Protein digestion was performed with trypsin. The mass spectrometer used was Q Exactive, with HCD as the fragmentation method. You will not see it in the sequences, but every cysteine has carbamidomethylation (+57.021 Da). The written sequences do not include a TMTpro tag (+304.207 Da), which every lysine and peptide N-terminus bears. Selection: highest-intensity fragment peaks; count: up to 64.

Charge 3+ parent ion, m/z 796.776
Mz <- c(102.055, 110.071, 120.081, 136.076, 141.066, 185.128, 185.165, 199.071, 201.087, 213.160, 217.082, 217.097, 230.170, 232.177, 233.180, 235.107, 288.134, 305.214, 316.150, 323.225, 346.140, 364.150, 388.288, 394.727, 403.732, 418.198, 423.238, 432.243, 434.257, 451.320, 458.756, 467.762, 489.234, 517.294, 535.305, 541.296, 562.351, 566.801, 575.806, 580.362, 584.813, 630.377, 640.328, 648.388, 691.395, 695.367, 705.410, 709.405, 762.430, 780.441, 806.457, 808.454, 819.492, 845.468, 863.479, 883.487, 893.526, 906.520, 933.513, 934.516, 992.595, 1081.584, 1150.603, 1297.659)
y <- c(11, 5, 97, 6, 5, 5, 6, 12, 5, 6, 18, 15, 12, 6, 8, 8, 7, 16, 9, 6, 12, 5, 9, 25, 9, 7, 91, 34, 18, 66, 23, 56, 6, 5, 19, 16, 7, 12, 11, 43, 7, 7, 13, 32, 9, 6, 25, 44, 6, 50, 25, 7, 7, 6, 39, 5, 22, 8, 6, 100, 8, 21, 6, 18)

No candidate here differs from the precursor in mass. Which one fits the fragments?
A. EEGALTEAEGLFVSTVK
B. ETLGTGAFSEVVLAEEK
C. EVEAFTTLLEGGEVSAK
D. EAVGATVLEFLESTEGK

B fits best. Series b and y, matched ions: 2 for A, 15 for B, 2 for C and 2 for D.

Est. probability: 0.99
Marked peaks: 102.055 (imm E), 120.081 (imm F), 185.128 (internal LA), 185.165 (internal VL-28), 199.071 (internal SE-18), 201.087 (internal AE), 213.160 (internal VL), 217.082 (internal SE), 217.097 (internal FS-18), 235.107 (internal FS), 305.214 (tag ion), 316.150 (internal SEV), 346.140 (internal FSE-18), 364.150 (internal FSE), 434.257 (b1), 451.320 (y1), 517.294 (b2-18), 535.305 (b2), 562.351 (y2-18), 580.362 (y2), 630.377 (b3-18), 648.388 (b3), 691.395 (y3-18), 705.410 (b4), 709.405 (y3), 762.430 (y4-18), 780.441 (y4), 806.457 (b5), 845.468 (b6-18), 863.479 (b6), 893.526 (y5), 906.520 (a7), 934.516 (b7), 992.595 (y6), 1081.584 (b8), 1150.603 (b9-18), 1297.659 (b10)